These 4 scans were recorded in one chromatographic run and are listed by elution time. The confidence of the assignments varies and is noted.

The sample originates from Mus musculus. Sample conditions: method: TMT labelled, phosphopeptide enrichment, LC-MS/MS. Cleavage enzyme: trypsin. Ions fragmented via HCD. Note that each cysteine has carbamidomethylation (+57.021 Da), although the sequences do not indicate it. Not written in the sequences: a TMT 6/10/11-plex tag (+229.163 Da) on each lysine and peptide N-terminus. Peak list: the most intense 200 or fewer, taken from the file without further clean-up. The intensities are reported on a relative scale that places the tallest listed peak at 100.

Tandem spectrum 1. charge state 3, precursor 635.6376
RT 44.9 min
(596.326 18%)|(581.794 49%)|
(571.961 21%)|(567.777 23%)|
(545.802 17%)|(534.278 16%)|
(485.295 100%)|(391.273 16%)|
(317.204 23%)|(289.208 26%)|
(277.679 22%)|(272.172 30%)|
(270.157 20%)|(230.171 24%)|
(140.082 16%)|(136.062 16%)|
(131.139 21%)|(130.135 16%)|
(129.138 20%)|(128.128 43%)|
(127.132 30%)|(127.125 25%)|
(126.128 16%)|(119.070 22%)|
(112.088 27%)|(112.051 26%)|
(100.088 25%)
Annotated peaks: no assignments
Proposed peptide: no peptide assigned

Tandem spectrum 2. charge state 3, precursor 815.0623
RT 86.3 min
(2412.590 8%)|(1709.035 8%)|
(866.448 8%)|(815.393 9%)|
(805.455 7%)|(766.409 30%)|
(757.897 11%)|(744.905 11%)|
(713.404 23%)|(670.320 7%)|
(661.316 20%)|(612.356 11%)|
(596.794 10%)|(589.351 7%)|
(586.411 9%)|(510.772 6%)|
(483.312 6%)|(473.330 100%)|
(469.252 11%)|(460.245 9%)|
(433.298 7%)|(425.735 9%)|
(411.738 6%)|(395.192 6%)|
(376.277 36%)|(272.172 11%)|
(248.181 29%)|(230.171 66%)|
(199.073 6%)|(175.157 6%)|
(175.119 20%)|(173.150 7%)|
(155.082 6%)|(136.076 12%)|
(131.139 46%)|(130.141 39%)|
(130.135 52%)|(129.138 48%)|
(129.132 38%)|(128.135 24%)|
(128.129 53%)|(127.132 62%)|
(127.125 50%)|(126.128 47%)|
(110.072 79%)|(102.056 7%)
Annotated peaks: no assignments
Proposed peptide: not identified

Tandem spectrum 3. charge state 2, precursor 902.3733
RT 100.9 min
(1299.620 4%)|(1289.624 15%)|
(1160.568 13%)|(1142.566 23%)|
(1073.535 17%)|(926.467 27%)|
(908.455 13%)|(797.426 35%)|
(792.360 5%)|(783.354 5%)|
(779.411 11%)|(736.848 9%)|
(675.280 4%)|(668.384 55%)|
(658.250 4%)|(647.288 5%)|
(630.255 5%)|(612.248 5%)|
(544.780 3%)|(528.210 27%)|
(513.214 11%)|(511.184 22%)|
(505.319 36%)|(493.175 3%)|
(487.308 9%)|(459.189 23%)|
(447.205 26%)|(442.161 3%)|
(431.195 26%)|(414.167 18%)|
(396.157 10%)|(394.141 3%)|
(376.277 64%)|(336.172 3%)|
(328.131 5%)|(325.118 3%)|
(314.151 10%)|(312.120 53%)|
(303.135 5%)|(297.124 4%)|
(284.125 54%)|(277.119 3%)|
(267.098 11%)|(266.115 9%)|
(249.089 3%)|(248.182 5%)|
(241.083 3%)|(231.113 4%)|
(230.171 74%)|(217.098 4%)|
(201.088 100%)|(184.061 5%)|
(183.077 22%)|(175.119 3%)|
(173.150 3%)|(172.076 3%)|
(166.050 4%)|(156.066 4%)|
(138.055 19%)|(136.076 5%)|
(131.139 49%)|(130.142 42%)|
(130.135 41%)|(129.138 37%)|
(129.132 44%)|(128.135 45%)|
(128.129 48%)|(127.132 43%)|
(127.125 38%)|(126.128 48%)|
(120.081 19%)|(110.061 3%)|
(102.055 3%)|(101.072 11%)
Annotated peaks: no assignments
Proposed peptide: unknown

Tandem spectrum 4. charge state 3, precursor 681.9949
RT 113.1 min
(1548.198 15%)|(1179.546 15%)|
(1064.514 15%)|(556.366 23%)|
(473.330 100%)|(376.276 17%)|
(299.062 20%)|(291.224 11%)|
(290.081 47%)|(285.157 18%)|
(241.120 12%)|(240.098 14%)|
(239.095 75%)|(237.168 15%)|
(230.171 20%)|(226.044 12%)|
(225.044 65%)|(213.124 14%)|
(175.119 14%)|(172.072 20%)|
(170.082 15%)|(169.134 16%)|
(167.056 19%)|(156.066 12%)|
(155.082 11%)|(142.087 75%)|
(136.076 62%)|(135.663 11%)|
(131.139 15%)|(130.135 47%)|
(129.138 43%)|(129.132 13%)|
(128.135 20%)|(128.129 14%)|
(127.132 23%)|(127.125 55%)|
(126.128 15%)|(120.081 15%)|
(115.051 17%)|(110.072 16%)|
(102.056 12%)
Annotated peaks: no assignments
Proposed peptide: unidentified